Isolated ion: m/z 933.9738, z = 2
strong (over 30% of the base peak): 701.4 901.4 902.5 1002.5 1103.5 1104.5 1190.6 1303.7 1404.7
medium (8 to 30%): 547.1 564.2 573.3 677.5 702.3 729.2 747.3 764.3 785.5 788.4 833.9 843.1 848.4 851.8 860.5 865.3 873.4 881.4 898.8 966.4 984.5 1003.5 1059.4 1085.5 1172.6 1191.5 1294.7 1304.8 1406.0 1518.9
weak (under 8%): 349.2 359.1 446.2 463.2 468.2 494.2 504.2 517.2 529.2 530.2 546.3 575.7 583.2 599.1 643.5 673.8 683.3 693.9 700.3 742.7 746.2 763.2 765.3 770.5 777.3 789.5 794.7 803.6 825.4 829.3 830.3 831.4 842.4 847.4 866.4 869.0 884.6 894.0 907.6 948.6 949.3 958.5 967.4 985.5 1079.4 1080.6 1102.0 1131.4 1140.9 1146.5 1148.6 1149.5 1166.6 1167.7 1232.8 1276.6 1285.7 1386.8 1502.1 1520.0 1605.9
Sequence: TTRTLQSLTTSLTNSNE
Estimated confidence: firm
Also possible: none
Error: -0.0 ppm; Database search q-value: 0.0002; Protein: Fatty acid synthase subunit alpha (fas2, Q10289); Taxon: Schizosaccharomyces pombe; Stretches of unproven order: T1-R3, T4-L5
Peak labels:
  901.4 b8
  1002.5 b9
  1103.5 b10
  1303.7 b12
  701.4 b6
  902.5 b8 iso1
  1190.6 b11
  1404.7 b13
  1104.5 b10 iso1
  764.3 y7
  966.4 y9
  1003.5 b9 iso1
  1518.9 b14
  1304.8 b12 iso1
  865.3 y8
  788.4 b7
  564.2 y5
  573.3 b5
  702.3 b6 iso1
  547.1 y5-NH3
  873.4 a8
  1085.5 b10-H2O
  848.4 y8-NH3
  1172.6 b11-H2O
  1191.5 b11 iso1
  747.3 y7-NH3
  860.5 b16^2
  984.5 b9-H2O
  1294.7 y12
  1079.4 y10
  1166.6 y11
  359.1 b3
  1285.7 b12-H2O
  1605.9 b15
  463.2 y4
  746.2 y7-H2O
  1520.0 b14 iso1
  847.4 y8-H2O
  967.4 y9 iso1
  866.4 y8 iso1
  1167.7 y11 iso1
  765.3 y7 iso1
  789.5 b7 iso1
  683.3 b6-H2O
  1386.8 b13-H2O
  546.3 y5-H2O
  349.2 y3
  1149.5 y11-NH3
  1276.6 y12-H2O
  949.3 y9-NH3
  770.5 b7-H2O
  1080.6 y10 iso1

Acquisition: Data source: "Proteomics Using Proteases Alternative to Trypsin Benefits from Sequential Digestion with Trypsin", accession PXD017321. Sample species: Schizosaccharomyces pombe OY26. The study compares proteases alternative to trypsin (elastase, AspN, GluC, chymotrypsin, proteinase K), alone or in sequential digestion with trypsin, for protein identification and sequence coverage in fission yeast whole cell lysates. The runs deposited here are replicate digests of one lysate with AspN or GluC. The protein sample was treated with Glu-C for digestion. MS/MS on LTQ Orbitrap Elite, fragmentation by CID. The fragment scans are low resolution (about ±0.5 m/z).